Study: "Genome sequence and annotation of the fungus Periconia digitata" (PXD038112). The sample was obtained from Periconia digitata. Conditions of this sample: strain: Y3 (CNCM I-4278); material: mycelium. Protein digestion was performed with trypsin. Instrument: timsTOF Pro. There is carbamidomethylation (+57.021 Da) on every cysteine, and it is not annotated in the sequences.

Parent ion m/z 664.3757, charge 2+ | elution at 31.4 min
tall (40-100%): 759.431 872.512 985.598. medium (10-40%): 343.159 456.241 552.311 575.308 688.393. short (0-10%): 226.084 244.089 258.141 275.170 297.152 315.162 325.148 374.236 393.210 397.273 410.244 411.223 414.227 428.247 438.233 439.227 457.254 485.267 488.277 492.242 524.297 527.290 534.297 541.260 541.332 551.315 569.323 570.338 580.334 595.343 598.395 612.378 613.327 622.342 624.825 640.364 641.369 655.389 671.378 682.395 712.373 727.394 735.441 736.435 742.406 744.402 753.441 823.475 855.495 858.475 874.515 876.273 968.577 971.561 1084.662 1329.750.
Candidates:
- ENVILALSNVQK: 0.99
Mods: none; Formula: C58H102N16O19; Error: -10.4 ppm; Bond coverage: 9 of 11; Protein match: HMG box domain-containing protein (PDIGIT_LOCUS12421, A0A9W4UPV2); Position in protein: 31-42; Species: Periconia digitata; Precursor neutral mass: 1326.737 Da; Order not fixed by the main ion series: E1-N2, Q11-K12
Identified fragments:
- 872.512: y8
- 759.431: y7
- 985.598: y9
- 688.393: y6
- 575.308: y5
- 343.159: b3
- 456.241: b4
- 244.089: b2
- 438.233: b4-H2O
- 1084.662: y10
- 551.315: b5-H2O
- 488.277: y4
- 428.247: y8-NH3^2
- 315.162: a3
- 622.342: b6-H2O
- 325.148: b3-H2O
- 226.084: b2-H2O
- 855.495: y8-NH3
- 968.577: y9-NH3
- 742.406: y7-NH3
- 569.323: b5
- 640.364: b6
- 753.441: b7
- 541.332: a5
- 275.170: y2
- 374.236: y3
- 735.441: b7-H2O
- 258.141: y2-NH3